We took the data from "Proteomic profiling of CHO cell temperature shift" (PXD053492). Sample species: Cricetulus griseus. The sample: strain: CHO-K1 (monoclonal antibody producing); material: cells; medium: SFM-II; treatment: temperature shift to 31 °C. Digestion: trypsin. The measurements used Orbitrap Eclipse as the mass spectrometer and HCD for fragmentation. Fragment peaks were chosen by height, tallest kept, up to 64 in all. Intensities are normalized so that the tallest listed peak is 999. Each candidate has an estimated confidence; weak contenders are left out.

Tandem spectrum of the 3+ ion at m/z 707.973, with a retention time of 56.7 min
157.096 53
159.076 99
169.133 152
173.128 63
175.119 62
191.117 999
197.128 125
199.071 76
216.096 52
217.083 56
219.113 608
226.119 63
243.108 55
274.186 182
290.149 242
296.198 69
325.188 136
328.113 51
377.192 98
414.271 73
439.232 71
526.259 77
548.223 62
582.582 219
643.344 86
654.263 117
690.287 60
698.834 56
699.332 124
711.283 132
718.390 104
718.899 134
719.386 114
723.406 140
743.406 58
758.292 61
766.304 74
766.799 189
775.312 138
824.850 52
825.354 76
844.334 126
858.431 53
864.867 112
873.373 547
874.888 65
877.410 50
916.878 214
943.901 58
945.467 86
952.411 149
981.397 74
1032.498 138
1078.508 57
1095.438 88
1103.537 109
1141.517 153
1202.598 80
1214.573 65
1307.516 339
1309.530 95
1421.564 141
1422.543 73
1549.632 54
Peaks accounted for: 844.334 y6 | 981.397 y7 | 1095.438 y8 | 548.223 y8^2 | 1307.516 y10 | 654.263 y10^2 | 1421.564 y11 | 711.283 y11^2 | 1549.632 y12 | 775.312 y12^2 | 824.850 y13^2 | 916.878 y15^2 | 952.411 y16^2 | 219.113 b2 | 290.149 b3 | 1141.517 b11 | 873.373 b15^2 | 766.304 y12-H2O^2 | 766.799 y12-NH3^2 | 864.867 y14-NH3^2 | 943.901 y16-NH3^2 | 191.117 a2 | 159.076 internal AS | 169.133 internal PV-CO | 197.128 internal PV | 243.108 internal QN | 325.188 internal PVQ | 439.232 internal PVQN | 825.354 y13^2 iso1
Assignment: AFASPVQNPDNHC[Carbamidomethyl]FC[Carbamidomethyl]TEK (confidence 99%)
PTMs: carbamidomethylation on C13 and carbamidomethylation on C15 | Calculated mass: 2120.9044 Da | Matched intensity: 64% | Bond coverage: 10 of 17 | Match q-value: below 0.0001 | Stretches of unproven order: A1-F2, S4-P5, P9-D10, C13-C15, T16-K18